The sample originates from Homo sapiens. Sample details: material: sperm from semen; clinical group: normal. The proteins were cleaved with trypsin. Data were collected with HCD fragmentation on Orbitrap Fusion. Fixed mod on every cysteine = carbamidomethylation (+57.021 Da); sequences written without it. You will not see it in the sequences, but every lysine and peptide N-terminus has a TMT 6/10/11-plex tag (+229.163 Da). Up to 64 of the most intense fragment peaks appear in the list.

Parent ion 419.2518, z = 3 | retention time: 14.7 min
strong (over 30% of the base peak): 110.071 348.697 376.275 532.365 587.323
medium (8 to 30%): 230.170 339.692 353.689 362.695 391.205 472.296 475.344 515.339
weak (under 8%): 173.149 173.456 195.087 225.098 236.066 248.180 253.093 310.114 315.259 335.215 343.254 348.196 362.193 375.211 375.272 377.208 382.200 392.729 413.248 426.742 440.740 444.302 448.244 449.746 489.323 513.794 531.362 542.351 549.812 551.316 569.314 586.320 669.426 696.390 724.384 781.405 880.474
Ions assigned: y1+ 376.275, y2+ 475.344, y3+ 532.365, y4+ 669.426, y4++ 335.215, y5++ 392.729, b1+ 343.254, b2+ 472.296, b3+ 587.323, b4+ 724.384, b4++ 362.695, b5+ 781.405, b5++ 391.205, b6+ 880.474, b6++ 440.740, y3-NH3+ 515.339, y6-H2O++ 448.244, b3-H2O+ 569.314, b4-H2O++ 353.689, b5-H2O++ 382.200, a1+ 315.259, a2+ 444.302, a4+ 696.390, parent-H2O+++ 413.248, int. HG 195.087, int. DH-CO 225.098, int. DH 253.093, int. DHG 310.114, Imm-H 110.071, cleaved tag 230.170
Proposed sequence: LEDHGVK
Certainty: very strong
Formula: C50[13C]8H96N12[15N]2O16 | Calculated mass: 1254.7338 Da | Error: -0.2 ppm | Cleavages seen: 6 of 6 | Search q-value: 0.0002 | Protein match: Ecto-ADP-ribosyltransferase 3 (ART3, Q13508) | Neutral mass: 1254.734 Da